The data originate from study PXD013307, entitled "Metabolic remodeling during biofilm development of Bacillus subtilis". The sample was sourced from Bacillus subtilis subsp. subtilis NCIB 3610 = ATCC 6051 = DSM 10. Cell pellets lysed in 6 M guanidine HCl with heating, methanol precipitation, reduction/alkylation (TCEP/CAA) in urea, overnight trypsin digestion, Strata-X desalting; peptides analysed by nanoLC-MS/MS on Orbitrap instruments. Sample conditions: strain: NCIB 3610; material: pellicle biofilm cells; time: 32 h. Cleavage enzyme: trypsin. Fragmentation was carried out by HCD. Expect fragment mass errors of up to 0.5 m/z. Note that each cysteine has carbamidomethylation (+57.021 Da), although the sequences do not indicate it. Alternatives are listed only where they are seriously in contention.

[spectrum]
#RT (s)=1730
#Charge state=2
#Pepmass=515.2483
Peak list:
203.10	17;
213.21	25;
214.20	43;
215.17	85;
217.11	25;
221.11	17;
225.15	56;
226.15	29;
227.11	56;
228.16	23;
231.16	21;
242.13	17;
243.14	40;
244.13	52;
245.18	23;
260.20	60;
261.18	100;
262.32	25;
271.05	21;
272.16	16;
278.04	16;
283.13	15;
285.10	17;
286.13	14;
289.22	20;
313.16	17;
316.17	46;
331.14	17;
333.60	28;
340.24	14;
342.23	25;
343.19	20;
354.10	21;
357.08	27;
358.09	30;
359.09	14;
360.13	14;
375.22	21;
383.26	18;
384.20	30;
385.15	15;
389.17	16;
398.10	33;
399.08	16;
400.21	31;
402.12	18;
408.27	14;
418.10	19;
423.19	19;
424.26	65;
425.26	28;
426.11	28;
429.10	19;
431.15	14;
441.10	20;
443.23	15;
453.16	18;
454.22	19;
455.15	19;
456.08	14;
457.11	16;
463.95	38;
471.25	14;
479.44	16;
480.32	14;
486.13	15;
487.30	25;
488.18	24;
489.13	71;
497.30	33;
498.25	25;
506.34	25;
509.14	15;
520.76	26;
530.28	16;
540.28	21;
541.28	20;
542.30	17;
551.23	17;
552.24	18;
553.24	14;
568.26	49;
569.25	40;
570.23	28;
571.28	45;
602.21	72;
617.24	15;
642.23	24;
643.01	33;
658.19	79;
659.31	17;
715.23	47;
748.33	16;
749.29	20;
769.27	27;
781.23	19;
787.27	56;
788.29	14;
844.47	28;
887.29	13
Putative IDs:
- ELESFYNK (firm)
Molecular formula: C47H68N10O16 | Theoretical neutral mass: 1028.4815 Da | Mass error: +0.6 ppm | Explained intensity: 22% | Protein match: Putative peptidyl-prolyl cis-trans isomerase YacD (yacD, P37566) | Protein's organism: Bacillus subtilis | Observed mass: 1028.482 Da
Fragment matches: 261.18 [y2] | 424.26 [y3] | 571.28 [y4] | 658.19 [y5] | 787.27 [y6] | 243.14 [b2] | 225.15 [b2-H2O] | 354.10 [b3-H2O] | 215.17 [a2] | 506.34 [precursor-H2O++] | 659.31 [y5 13C] | 788.29 [y6 13C]